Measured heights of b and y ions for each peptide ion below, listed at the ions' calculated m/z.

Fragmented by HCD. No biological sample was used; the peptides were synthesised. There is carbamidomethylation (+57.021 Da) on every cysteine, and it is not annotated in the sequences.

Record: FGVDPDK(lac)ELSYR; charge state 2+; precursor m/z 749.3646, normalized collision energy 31
175.119|20.9 "y1+"
205.097|61.3 "b2+"
304.166|16.4 "b3+"
338.182|10.1 "y2+"
416.198|1.4 "b7++"
419.193|34.2 "b4+"
425.214|21.3 "y3+"
434.232|3.5 "y6++"
491.746|1.5 "y7++"
537.261|1.1 "b9++"
538.298|17.2 "y4+"
540.272|51.5 "y8++"
597.786|9.6 "y9++"
631.272|1.5 "b6+"
647.320|0.6 "y10++"
667.341|23.5 "y5+"
675.830|0.3 "y11++"
831.388|1.6 "b7+"
867.457|22.0 "y6+"
960.431|2.1 "b8+"
982.484|15.6 "y7+"
1073.515|0.4 "b9+"
1079.537|100.0 "y8+"
1160.547|0.9 "b10+"
1194.564|31.7 "y9+"
1293.632|2.6 "y10+"
1323.610|0.1 "b11+"
1350.654|3.5 "y11+"

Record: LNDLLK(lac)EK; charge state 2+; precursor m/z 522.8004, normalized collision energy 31
147.113|32.9 "y1+"
228.134|37.2 "b2+"
276.155|18.8 "y2+"
295.181|1.5 "y4++"
343.161|54.7 "b3+"
456.245|13.2 "b4+"
476.271|78.5 "y3+"
589.356|74.7 "y4+"
702.440|28.2 "y5+"
817.467|100.0 "y6+"
931.509|78.1 "y7+"

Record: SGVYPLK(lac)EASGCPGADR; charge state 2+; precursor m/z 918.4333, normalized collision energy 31
175.119|100.0 "y1+"
244.129|38.1 "b3+"
290.146|20.4 "y2+"
407.193|5.8 "b4+"
418.204|63.7 "y4+"
445.693|6.8 "y9++"
504.245|2.4 "b5+"
515.257|21.1 "y5+"
610.272|2.2 "y11++"
709.835|18.0 "b13++"
732.309|2.4 "y7+"
773.864|2.7 "b15++"
796.872|17.9 "y14++"
817.445|3.0 "b7+"
890.378|3.2 "y9+"
1321.609|5.8 "b12+"
1592.737|1.6 "y14+"

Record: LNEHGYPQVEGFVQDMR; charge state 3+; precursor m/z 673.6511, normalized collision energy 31
175.119|62.5 "y1+"
228.134|15.9 "b2+"
276.132|5.5 "b5++"
306.159|72.9 "y2+"
398.195|25.0 "y6++"
421.186|26.0 "y3+"
470.220|34.6 "b8++"
491.227|5.9 "y8++"
494.236|2.4 "b4+"
519.754|4.1 "b9++"
549.245|57.6 "y4+"
551.257|8.0 "b5+"
584.275|13.4 "b10++"
648.313|50.4 "y5+"
686.320|13.1 "b12++"
714.321|81.6 "b6+"
763.359|3.1 "y13++"
795.382|16.3 "y6+"
811.373|9.5 "b7+"
852.403|100.0 "y7+"
857.397|9.0 "b15++"
939.432|50.5 "b8+"
953.431|2.7 "y16++"
981.446|78.0 "y8+"
1038.500|5.5 "b9+"
1080.514|24.6 "y9+"
1208.573|3.2 "y10+"
1224.564|10.6 "b11+"

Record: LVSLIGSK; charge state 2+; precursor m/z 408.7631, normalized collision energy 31
147.113|4.9 "y1+"
213.160|21.1 "b2+"
234.145|6.6 "y2+"
259.171|0.3 "y5++"
291.166|20.1 "y3+"
300.192|4.1 "b3+"
302.687|0.2 "y6++"
352.221|1.3 "y7++"
404.250|17.1 "y4+"
517.334|6.0 "y5+"
526.360|0.1 "b5+"
604.366|100.0 "y6+"
703.435|19.7 "y7+"

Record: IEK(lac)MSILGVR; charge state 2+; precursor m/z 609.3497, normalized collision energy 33
175.119|20.7 "y1+"
243.134|18.0 "b2+"
274.187|1.8 "y2+"
331.209|22.9 "y3+"
443.250|26.1 "b3+"
444.249|2.8 "b7++"
444.293|22.3 "y4+"
488.286|6.4 "y8++"
552.808|1.6 "y9++"
557.377|15.6 "y5+"
644.409|80.7 "y6+"
775.449|100.0 "y7+"
975.566|82.3 "y8+"
1104.608|28.5 "y9+"